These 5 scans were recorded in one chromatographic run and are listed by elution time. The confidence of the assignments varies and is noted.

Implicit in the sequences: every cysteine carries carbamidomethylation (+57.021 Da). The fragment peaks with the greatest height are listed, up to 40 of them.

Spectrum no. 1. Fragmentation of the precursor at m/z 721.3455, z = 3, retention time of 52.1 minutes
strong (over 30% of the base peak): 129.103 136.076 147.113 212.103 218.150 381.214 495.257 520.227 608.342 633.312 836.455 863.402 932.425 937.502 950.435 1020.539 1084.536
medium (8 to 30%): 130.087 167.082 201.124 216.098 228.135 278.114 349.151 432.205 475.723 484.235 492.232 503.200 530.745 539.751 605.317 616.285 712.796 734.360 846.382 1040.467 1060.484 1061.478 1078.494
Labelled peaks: 492.232 y4, 605.317 y5, 734.360 y6, 1078.494 y9, 539.751 y9^2+, 932.425 y8-17, 1060.484 y9-18, 1061.478 y9-17, 530.745 y9-18^2+, 846.382 y15-18^2+
Leading candidate: LIPEEENTASENTEITSER (prob. 60%)
Measured neutral mass: 2161.015 Da

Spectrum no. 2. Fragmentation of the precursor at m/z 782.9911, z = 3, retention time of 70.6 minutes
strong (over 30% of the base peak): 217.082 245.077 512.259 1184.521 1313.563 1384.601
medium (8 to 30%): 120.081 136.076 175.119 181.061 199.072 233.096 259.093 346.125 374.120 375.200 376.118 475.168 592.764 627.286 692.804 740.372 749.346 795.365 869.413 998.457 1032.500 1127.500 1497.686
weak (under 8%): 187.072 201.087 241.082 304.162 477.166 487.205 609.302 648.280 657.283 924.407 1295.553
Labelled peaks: 175.119 y1, 304.162 y2, 375.200 y3, 512.259 y4, 627.286 y5, 740.372 y6, 869.413 y7, 998.457 y8, 1127.500 y9, 1184.521 y10, 592.764 y10^2+, 1313.563 y11, 657.283 y11^2+, 1384.601 y12, 692.804 y12^2+, 1497.686 y13, 749.346 y13^2+, 245.077 b2, 376.118 b3, 477.166 b4, 1295.553 y11-18, 648.280 y11-18^2+, 217.082 a2, 187.072 int(EG), 201.087 int(AE), 233.096 int(MT), 241.082 int(EE-18), 259.093 int(EE), 346.125 int(TDE), 374.120 int(DEE), 475.168 int(TDEE), 487.205 int(DEEL)
Leading candidate: DEMTDEELAEGEEEIDHAER (prob. 99%)
Measured neutral mass: 2345.951 Da

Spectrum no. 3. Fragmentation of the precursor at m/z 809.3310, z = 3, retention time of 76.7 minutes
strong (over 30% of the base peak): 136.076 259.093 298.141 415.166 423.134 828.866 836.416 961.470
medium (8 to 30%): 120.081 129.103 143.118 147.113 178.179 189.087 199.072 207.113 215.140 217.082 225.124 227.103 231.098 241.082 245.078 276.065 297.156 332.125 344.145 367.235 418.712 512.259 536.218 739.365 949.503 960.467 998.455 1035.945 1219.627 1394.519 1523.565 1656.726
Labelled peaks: 147.113 y1, 189.087 y3^2+, 1394.519 y11, 1523.565 y12, 217.082 b2, 129.103 y1-18, 199.072 b2-18, 298.141 b3-18
Leading candidate: DTVVEDMLEDEEEEDDRDDK (prob. 90%)
Source protein: Multiple C2 and transmembrane domain-containing protein 1 (Mctp1, E9PV86); Measured neutral mass: 2424.971 Da
Another precursor seems to contribute: DCFIVYQGHHGDVGAPMADVILPGAAYTEK, 4+, precursor 808.64. Ions: 276.065 b2, 423.134 b3, 536.218 b4, 739.365 y7, 836.416 y8, 949.503 y9, 1656.726 b15

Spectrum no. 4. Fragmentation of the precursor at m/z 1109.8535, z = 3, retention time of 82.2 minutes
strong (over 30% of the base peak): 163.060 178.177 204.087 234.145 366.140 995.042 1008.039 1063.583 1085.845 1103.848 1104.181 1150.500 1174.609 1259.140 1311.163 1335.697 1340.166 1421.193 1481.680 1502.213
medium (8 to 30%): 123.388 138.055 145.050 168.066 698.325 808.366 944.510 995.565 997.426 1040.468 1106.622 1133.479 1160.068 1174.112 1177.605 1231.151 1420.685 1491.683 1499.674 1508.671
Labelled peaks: 234.145 y2, 1063.583 y11, 1335.697 y15, 1008.039 y21^2+, 1174.112 y24^2+, 1103.848 parent-18^3+, 1104.181 parent-17^3+, 1174.609 y24^2+ isotope
Leading candidate: ESESCDCLQGFQLTHSLGGGTGSGMGTLLISK (prob. 60%)
Measured neutral mass: 3326.539 Da

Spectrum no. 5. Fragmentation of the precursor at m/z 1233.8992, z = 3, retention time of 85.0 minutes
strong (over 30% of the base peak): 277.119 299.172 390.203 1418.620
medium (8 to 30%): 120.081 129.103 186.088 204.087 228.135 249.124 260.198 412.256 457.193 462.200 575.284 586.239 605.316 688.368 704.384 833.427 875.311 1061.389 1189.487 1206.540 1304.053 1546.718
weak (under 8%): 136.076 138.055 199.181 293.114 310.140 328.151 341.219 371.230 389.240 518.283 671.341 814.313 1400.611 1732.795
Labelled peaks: 260.198 y2, 389.240 y3, 518.283 y4, 605.316 y5, 704.384 y6, 833.427 y7, 1206.540 y10, 1418.620 y12, 1546.718 y13, 1732.795 y14, 1304.053 y21^2+, 277.119 b2, 390.203 b3, 688.368 b6, 129.103 y1-18, 371.230 y3-18, 1400.611 y12-18, 671.341 b6-17, 249.124 a2, 186.088 int(NA), 228.135 int(IN), 293.114 int(YE), 299.172 int(INA), 310.140 int(EPT-18), 328.151 int(EPT), 341.219 int(IIN), 412.256 int(IINA), 457.193 int(EPTE), 586.239 int(PTEEE), 120.081 Imm-F, 136.076 Imm-Y
Leading candidate: FEIINAIYEPTEEECEWKPDEEDEVSEELK (prob. 90%)
Source protein: Nucleosome assembly protein 1-like 1 (Nap1l1, P28656); Measured neutral mass: 3698.676 Da

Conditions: The sample: organism: Mus musculus; material: brain; treatment: hexosaminidase. The proteins were cleaved with trypsin. Run on Orbitrap Fusion Lumos, fragmented with HCD.